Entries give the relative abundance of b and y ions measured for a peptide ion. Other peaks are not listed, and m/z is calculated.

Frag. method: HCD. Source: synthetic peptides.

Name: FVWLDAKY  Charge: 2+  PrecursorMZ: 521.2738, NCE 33
182.081	93 y1
247.144	37 b2
310.176	34 y2
381.213	30 y3
433.223	8 b3
447.740	2 y7^2
496.240	44 y4
546.307	2 b4
609.324	41 y5
732.372	2 b6
795.404	100 y6
860.466	11 b7
894.472	8 y7

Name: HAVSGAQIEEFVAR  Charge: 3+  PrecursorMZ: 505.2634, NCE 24
175.119	7 y1
209.103	2 b2
246.156	19 y2
246.650	3 y4^2
262.135	17 b6^2
308.172	3 b3
326.164	31 b7^2
345.224	17 y3
375.693	5 y6^2
382.706	26 b8^2
395.204	2 b4
432.235	15 y7^2
447.227	13 b9^2
452.225	19 b5
492.293	37 y4
496.264	7 y8^2
511.749	6 b10^2
523.262	45 b6
585.283	3 b11^2
621.336	60 y5
651.321	100 b7
653.344	2 y12^2
750.378	71 y6
764.405	17 b8
863.462	28 y7
893.448	4 b9
1022.490	4 b10

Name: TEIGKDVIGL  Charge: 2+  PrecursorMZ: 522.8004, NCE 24
132.102	11 y1
189.123	57 y2
231.098	100 b2
302.207	7 y3
344.182	11 b3
372.200	1 b7^2
401.203	1 b4
407.755	10 y8^2
428.742	3 b8^2
457.253	4 b9^2
472.277	1 y9^2
529.298	1 b5
644.398	2 y6
701.419	42 y7
743.393	21 b7
814.503	85 y8
856.477	39 b8
913.499	10 b9
943.546	1 y9

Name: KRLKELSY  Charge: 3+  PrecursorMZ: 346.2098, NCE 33
182.081	100 y1
263.695	6 b4^2
269.113	14 y2
285.203	8 b2
328.216	16 b5^2
384.758	10 b6^2
398.287	36 b3
428.274	10 b7^2
526.382	17 b4
655.425	18 b5